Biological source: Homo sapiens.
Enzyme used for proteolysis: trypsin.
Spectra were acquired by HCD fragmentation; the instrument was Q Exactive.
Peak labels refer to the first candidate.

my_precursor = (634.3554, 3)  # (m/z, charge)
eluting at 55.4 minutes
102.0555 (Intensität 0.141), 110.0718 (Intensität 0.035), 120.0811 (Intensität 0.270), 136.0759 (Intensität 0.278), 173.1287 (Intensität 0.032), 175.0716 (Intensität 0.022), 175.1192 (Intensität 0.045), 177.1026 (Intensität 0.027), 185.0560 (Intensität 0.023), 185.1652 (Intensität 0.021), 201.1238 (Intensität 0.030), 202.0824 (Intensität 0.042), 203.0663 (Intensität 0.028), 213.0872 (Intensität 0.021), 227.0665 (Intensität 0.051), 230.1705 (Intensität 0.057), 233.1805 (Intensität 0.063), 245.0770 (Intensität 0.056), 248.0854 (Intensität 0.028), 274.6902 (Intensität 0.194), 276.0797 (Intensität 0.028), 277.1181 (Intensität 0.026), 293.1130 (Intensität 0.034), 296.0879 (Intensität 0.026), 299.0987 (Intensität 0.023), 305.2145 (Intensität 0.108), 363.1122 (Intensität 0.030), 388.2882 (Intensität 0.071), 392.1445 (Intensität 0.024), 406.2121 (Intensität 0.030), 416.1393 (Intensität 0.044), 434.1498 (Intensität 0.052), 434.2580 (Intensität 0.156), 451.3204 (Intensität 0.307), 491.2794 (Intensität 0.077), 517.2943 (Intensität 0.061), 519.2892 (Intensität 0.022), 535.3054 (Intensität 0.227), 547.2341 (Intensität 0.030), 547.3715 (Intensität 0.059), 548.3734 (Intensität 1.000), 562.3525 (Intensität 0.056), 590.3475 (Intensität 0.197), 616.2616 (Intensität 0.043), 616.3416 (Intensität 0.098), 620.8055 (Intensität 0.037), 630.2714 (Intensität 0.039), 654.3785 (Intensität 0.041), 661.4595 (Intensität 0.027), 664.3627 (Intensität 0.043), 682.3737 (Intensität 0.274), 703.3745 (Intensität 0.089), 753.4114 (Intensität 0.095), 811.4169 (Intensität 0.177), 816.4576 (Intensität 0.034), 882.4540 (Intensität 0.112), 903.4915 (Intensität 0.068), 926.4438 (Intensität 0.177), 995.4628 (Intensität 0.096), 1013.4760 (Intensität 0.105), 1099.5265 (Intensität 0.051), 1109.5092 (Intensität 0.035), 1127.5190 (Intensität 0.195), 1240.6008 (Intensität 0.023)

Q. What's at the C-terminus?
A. K, that is, lysine.

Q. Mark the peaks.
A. y1 = 451.3204, y2 = 548.3734, y2²⁺ = 274.6902, y3 = 661.4595, b1 = 434.2580, b2 = 535.3054, b3 = 682.3737, b4 = 811.4169, b5 = 926.4438, b6 = 1013.4760, b7 = 1127.5190, b8 = 1240.6008, b2-H2O = 517.2943, b3-H2O = 664.3627, b6-H2O = 995.4628, b7-H2O = 1109.5092, a3 = 654.3785, a7 = 1099.5265, internal DS-CO = 175.0716, internal DS-H2O = 185.0560, internal SN = 202.0824, internal DS = 203.0663, internal ED-H2O = 227.0665, internal ED = 245.0770, internal FE = 277.1181, internal FED = 392.1445, immonium E = 102.0555, immonium F = 120.0811, intact tag = 305.2145

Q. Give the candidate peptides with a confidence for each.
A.
* (tmtpro)-ETFEDSNLIPK(tmtpro) (99%)

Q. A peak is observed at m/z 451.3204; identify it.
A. The peak at m/z 451.3204 is assigned to y1, which represents the last residue (K), charge 1+.

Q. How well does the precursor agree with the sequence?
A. Against the calculated m/z of 634.3552, the error is +0.3 ppm.

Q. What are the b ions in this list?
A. b1, b2, b3, b4, b5, b6, b7 and b8.

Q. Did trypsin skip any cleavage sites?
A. Zero missed sites.